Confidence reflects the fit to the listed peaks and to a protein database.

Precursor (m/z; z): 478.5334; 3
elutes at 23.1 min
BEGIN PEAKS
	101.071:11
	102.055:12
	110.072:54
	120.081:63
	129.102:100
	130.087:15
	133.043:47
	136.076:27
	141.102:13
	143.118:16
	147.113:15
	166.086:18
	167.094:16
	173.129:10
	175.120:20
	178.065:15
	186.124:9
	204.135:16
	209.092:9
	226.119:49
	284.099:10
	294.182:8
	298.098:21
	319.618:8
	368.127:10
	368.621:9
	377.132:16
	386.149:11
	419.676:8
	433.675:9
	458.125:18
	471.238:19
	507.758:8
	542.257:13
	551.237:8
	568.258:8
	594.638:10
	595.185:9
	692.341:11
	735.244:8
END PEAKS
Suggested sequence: C[+57.0215]C[+57.0215]HHASLC[+57.0215]NKF
Assignment confidence: 99%
Share of listed intensity explained: 38% | Cleavages seen: 6 of 10 | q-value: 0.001 | Protein: UPAR/Ly6 domain-containing protein (LOC100630076, F6TW55) | Organism: Equus caballus | Order not fixed by the main ion series: C1-H3, A5-S6, C8-N9
Peak annotations: 120.081 imm F, 110.072 imm H, 133.043 a1, 298.098 b4++, 458.125 b3, 166.086 y1, 377.132 b6++, 368.127 b6-H2O++, 595.185 b4, 433.675 b7++, 735.244 b6-H2O, 568.258 y4, 294.182 y2

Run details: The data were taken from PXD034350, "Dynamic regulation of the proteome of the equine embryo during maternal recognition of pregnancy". Species sampled: Equus caballus. Recorded for this sample: material: embryo (conceptus). For digestion, trypsin was used. The mass spectrometer used was Q Exactive HF, with HCD as the fragmentation method.